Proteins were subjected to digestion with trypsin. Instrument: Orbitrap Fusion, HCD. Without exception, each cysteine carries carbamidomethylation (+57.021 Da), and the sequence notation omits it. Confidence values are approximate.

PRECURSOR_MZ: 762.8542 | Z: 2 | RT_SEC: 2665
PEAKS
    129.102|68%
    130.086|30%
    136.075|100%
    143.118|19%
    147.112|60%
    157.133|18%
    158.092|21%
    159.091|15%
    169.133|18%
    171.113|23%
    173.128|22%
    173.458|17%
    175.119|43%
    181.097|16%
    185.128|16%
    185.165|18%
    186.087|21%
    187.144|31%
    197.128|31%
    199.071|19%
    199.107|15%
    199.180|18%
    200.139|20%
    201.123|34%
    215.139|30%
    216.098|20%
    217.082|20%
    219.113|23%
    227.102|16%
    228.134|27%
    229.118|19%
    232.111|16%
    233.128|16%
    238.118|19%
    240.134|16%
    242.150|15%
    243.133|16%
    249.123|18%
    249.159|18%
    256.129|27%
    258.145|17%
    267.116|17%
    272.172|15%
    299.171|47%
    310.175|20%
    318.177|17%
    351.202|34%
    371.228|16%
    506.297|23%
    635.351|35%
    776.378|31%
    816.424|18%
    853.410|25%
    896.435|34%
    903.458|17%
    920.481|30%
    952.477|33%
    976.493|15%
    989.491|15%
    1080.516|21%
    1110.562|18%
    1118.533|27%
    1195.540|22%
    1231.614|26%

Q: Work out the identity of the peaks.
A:
y1-18	129.102
y1-17	130.086
y1	147.112
b2-18	199.071
b2	217.082
y7^2	318.177
y3	351.202
y7	635.351
y10-17	903.458
y10	920.481
y11	1080.516
y12	1195.540

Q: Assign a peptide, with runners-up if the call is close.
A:
#1 ESIDCGDIGAGVGFK [very high]

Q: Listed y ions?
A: y1, y3, y7, y10, y11 and y12.

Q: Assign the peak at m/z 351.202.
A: Peak at m/z 351.202, assigned y3: the last 3 residues (GFK), charge 1+.

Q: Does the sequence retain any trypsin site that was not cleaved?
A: None were missed.